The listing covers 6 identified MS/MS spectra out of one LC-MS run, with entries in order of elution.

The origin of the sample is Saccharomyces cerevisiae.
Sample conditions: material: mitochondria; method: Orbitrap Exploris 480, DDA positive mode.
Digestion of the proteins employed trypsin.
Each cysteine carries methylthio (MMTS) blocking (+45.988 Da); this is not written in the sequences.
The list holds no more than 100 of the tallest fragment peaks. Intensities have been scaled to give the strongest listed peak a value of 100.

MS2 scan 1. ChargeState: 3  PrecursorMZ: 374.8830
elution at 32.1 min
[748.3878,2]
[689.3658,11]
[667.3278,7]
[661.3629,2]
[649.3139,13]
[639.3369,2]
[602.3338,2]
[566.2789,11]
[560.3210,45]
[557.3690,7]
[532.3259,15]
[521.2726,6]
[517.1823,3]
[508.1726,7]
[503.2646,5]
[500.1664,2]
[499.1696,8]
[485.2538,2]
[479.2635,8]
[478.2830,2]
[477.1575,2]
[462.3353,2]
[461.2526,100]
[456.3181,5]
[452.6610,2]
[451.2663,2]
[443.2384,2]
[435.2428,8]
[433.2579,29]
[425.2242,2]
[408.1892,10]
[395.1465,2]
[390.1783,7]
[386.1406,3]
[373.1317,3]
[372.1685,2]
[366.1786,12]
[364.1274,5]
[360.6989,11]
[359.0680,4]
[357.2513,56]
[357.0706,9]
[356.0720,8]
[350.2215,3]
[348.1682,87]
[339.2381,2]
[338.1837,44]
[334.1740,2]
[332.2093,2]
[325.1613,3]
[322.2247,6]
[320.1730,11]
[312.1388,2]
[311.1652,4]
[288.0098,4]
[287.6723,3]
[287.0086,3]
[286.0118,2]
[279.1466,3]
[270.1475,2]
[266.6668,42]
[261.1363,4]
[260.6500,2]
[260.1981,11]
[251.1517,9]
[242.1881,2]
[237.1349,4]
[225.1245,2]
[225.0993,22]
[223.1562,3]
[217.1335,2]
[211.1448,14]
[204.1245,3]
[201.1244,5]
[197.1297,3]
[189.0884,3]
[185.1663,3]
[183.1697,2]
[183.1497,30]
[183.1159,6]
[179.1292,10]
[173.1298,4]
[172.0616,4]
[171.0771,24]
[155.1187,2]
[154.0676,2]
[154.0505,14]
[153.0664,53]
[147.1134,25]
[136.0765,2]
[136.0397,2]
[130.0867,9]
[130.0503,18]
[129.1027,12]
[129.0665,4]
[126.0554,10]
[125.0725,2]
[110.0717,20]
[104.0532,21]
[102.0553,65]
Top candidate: SHLPMTVPIK
Estimated probability: 99%
Formula: C51H87N13O13S
Calculated mass: 1121.6267 Da
Share of listed intensity explained: 27%
Identified fragments:
| m/z | ion |
|---|---|
| 104.0532 | M immonium |
| 110.0717 | H immonium |
| 129.1027 | y1-H2O |
| 130.0867 | y1-NH3 |
| 147.1134 | y1 |
| 179.1292 | y3++ |
| 225.0993 | b2 |
| 242.1881 | y2-H2O |
| 260.1981 | y2 |
| 320.1730 | b3-H2O |
| 325.1613 | b6-H2O++ |
| 338.1837 | b3 |
| 339.2381 | y3-H2O |
| 357.2513 | y3 |
| 456.3181 | y4 |
| 557.3690 | y5 |
| 566.2789 | b5 |
| 649.3139 | b6-H2O |
| 667.3278 | b6 |
| 748.3878 | b7-H2O |

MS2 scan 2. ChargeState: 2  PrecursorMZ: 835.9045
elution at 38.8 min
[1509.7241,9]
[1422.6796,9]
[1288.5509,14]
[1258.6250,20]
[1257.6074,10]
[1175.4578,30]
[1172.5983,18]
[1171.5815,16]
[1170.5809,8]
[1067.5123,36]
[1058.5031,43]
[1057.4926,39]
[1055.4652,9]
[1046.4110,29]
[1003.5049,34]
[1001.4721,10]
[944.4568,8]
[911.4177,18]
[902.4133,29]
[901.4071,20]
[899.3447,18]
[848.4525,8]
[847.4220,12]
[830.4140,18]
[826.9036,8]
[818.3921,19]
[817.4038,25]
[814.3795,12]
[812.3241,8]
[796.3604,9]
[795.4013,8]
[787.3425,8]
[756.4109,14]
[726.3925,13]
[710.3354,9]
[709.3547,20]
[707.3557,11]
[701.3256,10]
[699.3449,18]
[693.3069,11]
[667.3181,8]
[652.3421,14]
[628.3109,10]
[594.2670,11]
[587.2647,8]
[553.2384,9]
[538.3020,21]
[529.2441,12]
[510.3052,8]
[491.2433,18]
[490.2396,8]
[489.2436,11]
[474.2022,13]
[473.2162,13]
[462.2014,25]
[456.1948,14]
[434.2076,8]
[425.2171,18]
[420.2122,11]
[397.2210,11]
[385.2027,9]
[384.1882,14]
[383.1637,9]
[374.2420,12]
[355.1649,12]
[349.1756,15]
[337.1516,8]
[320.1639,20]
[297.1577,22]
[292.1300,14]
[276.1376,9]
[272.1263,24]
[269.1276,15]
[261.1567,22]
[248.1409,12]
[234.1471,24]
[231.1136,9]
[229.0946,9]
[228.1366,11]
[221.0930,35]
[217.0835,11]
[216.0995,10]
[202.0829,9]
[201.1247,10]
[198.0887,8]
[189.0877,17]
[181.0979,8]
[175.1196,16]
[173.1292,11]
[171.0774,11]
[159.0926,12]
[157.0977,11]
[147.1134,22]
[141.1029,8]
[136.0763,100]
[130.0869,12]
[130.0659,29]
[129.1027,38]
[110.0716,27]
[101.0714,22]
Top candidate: QFNTIGVSDGISM[Oxidation]GTK
Estimated probability: 90%
Formula: C70H115N19O26S
Calculated mass: 1669.7981 Da
Share of listed intensity explained: 20%
Identified fragments:
| m/z | ion |
|---|---|
| 101.0714 | a1 |
| 129.1027 | y1-H2O |
| 130.0869 | y1-NH3 |
| 147.1134 | y1 |
| 248.1409 | a2 |
| 276.1376 | b2 |
| 434.2076 | y4-H2O |
| 473.2162 | b4-H2O |
| 474.2022 | b4-NH3 |
| 652.3421 | y6 |
| 709.3547 | y7 |
| 826.9036 | prec-H2O++ |
| 830.4140 | b8-NH3 |
| 847.4220 | b8 |
| 911.4177 | y9 |
| 944.4568 | b9-H2O |
| 1001.4721 | b10-H2O |
| 1003.5049 | y11-CH4SO |
| 1067.5123 | y11 |

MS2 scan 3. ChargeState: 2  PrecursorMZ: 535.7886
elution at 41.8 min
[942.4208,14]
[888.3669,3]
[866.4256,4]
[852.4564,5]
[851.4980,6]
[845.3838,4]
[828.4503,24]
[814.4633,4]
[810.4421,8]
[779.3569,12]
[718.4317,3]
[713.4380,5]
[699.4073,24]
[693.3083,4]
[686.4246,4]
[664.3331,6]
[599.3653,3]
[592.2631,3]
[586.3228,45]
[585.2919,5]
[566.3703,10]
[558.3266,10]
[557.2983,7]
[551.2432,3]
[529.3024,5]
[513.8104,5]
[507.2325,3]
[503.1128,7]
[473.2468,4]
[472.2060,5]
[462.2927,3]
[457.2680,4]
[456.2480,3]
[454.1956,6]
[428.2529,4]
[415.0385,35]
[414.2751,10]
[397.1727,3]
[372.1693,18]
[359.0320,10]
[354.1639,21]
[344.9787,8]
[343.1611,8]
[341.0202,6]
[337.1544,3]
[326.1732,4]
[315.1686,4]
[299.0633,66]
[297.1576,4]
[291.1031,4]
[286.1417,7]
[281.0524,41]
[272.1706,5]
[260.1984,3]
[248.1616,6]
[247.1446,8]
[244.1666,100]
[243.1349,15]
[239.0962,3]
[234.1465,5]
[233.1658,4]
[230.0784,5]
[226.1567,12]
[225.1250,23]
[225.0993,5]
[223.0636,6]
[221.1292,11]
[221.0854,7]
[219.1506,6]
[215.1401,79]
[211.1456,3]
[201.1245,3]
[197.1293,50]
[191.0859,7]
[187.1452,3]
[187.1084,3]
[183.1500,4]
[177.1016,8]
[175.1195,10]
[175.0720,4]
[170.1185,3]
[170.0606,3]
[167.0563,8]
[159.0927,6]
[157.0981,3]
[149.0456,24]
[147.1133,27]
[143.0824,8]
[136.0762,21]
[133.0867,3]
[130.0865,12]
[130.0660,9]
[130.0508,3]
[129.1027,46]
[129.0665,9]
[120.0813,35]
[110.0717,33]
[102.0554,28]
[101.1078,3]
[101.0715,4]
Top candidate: EIELGDGIPK
Estimated probability: 99%
Formula: C47H79N11O17
Calculated mass: 1069.5655 Da
Share of listed intensity explained: 42%
Identified fragments:
| m/z | ion |
|---|---|
| 101.1078 | K immonium |
| 102.0554 | a1 |
| 129.1027 | y1-H2O |
| 130.0865 | y1-NH3 |
| 147.1133 | y1 |
| 215.1401 | a2 |
| 225.1250 | b2-H2O |
| 226.1567 | y2-H2O |
| 230.0784 | int(GDG) |
| 243.1349 | b2 |
| 244.1666 | y2 |
| 286.1417 | int(LGD) |
| 343.1611 | int(LGDG) |
| 354.1639 | b3-H2O |
| 414.2751 | y4 |
| 529.3024 | y5 |
| 586.3228 | y6 |
| 699.4073 | y7 |
| 810.4421 | y8-H2O |
| 828.4503 | y8 |

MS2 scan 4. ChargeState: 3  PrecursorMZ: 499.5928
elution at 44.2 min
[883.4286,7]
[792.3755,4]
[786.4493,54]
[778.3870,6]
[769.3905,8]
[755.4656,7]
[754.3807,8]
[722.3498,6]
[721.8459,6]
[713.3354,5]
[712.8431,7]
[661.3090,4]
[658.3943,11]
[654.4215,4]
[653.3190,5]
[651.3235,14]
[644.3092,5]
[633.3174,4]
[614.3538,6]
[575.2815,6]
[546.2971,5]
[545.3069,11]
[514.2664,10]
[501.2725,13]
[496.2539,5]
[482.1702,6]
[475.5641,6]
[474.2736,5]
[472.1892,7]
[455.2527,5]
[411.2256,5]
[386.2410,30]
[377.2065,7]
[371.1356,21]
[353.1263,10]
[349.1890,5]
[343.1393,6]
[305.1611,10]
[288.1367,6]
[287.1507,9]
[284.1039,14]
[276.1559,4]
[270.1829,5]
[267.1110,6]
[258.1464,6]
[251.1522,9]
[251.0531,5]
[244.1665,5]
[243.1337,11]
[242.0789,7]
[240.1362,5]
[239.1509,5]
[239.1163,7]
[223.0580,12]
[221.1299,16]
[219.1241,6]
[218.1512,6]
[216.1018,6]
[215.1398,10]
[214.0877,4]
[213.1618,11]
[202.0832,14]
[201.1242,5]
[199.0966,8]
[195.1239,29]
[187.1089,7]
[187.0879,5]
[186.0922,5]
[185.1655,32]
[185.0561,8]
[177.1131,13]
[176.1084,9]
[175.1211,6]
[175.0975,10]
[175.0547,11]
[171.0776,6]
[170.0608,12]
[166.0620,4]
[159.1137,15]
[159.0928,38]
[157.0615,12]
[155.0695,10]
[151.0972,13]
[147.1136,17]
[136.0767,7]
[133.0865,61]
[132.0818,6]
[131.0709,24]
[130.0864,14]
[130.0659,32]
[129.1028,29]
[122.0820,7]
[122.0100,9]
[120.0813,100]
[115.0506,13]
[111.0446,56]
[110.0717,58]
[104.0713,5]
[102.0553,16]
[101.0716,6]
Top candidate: KIYSFDELDPAAK
Estimated probability: 90%
Formula: C69H105N15O22
Calculated mass: 1495.7559 Da
Share of listed intensity explained: 21%
Identified fragments:
| m/z | ion |
|---|---|
| 102.0553 | E immonium |
| 120.0813 | F immonium |
| 129.1028 | y1-H2O |
| 130.0864 | y1-NH3 |
| 136.0767 | Y immonium |
| 147.1136 | y1 |
| 201.1242 | y2-NH3 |
| 218.1512 | y2 |
| 386.2410 | y4 |
| 474.2736 | b4-H2O |
| 501.2725 | y5 |
| 614.3538 | y6 |
| 754.3807 | b6 |
| 883.4286 | b7 |

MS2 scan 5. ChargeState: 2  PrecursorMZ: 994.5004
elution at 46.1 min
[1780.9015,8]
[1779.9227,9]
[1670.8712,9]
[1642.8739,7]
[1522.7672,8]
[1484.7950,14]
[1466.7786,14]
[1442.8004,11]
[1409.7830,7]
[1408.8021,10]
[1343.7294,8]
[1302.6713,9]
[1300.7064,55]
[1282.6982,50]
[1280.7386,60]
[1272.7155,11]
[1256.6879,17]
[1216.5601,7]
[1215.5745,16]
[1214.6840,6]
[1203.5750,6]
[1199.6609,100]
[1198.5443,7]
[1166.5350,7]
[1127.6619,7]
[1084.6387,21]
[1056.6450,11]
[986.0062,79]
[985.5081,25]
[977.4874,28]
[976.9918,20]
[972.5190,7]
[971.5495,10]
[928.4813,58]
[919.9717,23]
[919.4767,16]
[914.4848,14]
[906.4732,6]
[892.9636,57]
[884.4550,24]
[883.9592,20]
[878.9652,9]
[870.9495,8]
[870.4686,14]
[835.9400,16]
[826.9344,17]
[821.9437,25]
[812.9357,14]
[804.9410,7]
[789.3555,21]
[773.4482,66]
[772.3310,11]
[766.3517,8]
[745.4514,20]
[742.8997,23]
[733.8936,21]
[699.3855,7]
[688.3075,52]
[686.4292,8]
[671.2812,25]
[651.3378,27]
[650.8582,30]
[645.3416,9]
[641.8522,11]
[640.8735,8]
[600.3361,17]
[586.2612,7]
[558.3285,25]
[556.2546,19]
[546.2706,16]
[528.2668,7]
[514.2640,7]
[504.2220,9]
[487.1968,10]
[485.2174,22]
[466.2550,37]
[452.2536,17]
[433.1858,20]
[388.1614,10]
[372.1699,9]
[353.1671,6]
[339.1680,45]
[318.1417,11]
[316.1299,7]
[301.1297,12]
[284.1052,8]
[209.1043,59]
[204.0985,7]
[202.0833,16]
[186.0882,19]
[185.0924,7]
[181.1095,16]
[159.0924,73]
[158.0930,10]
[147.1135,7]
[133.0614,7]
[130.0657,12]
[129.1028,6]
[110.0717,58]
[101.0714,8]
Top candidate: HATRPPLPTLDTPSWNAN
Estimated probability: 99%
Formula: C88H134N26O27
Calculated mass: 1986.9912 Da
Share of listed intensity explained: 70%
Identified fragments:
| m/z | ion |
|---|---|
| 110.0717 | H immonium |
| 133.0614 | y1 |
| 159.0924 | W immonium |
| 181.1095 | a2 |
| 185.0924 | int(PS) |
| 186.0882 | y2-H2O |
| 204.0985 | y2 |
| 209.1043 | b2 |
| 301.1297 | int(WN) |
| 318.1417 | y3 |
| 372.1699 | int(WNA) |
| 388.1614 | int(SWN) |
| 466.2550 | b4 |
| 485.2174 | int(PSWN) |
| 487.1968 | y4-NH3 |
| 504.2220 | y4 |
| 528.2668 | int(PTLDT) |
| 556.2546 | int(PSWNA) |
| 600.3361 | b11++ |
| 641.8522 | b12-H2O++ |
| 650.8582 | b12++ |
| 671.2812 | y6-NH3 |
| 688.3075 | y6 |
| 699.3855 | b13++ |
| 733.8936 | b14-H2O++ |
| 742.8997 | b14++ |
| 745.4514 | a7 |
| 772.3310 | y7-NH3 |
| 773.4482 | b7 |
| 789.3555 | y7 |
| 826.9344 | b15-H2O++ |
| 835.9400 | b15++ |
| 883.9592 | b16-H2O++ |
| 884.4550 | b16-NH3++ |
| 892.9636 | b16++ |
| 919.4767 | b17-H2O++ |
| 919.9717 | b17-NH3++ |
| 928.4813 | b17++ |
| 971.5495 | b9 |
| 985.5081 | prec-H2O++ |
| 986.0062 | prec-NH3++ |
| 1056.6450 | a10 |
| 1084.6387 | b10 |
| 1198.5443 | y11-NH3 |
| 1199.6609 | b11 |
| 1215.5745 | y11 |
| 1272.7155 | a12 |
| 1282.6982 | b12-H2O |
| 1300.7064 | b12 |
| 1466.7786 | b14-H2O |
| 1484.7950 | b14 |
| 1522.7672 | y14 |
| 1642.8739 | a15 |
| 1670.8712 | b15 |
| 1779.9227 | y16 |

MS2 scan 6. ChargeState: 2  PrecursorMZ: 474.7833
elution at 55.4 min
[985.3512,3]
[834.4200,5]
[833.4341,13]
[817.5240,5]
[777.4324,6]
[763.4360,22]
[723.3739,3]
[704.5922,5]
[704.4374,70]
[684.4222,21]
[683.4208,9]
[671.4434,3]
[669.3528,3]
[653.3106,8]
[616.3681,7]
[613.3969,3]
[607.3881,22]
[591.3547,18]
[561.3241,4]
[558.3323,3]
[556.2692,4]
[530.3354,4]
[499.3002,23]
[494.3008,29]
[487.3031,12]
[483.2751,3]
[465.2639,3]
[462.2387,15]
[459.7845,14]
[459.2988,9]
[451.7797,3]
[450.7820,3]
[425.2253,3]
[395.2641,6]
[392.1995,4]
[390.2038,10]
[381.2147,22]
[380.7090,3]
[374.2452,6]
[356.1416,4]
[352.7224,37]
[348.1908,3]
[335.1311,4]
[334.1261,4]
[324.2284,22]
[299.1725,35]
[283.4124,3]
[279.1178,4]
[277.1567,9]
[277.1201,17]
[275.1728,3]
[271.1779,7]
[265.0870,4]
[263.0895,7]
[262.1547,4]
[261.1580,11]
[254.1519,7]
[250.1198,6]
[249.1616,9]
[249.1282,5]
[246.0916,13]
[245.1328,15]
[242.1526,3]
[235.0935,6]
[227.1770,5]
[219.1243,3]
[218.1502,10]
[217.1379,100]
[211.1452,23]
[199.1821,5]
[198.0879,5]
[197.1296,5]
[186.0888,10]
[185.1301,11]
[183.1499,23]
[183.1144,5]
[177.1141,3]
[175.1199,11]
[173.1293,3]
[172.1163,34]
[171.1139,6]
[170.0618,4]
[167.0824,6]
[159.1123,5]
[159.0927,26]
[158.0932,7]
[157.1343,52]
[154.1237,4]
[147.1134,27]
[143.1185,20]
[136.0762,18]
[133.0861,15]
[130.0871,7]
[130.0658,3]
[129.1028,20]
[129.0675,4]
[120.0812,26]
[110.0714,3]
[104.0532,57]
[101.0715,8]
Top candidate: MLPLLYAK
Estimated probability: 99%
Formula: C46H77N9O10S
Calculated mass: 947.5514 Da
Share of listed intensity explained: 38%
Identified fragments:
| m/z | ion |
|---|---|
| 104.0532 | M immonium |
| 129.1028 | y1-H2O |
| 130.0871 | y1-NH3 |
| 136.0762 | Y immonium |
| 147.1134 | y1 |
| 217.1379 | a2 |
| 218.1502 | y2 |
| 245.1328 | b2 |
| 324.2284 | int(LPL) |
| 348.1908 | int(LYA) |
| 352.7224 | y6++ |
| 381.2147 | y3 |
| 494.3008 | y4 |
| 558.3323 | int(PLLYA) |
| 607.3881 | y5 |
| 704.4374 | y6 |
| 817.5240 | y7 |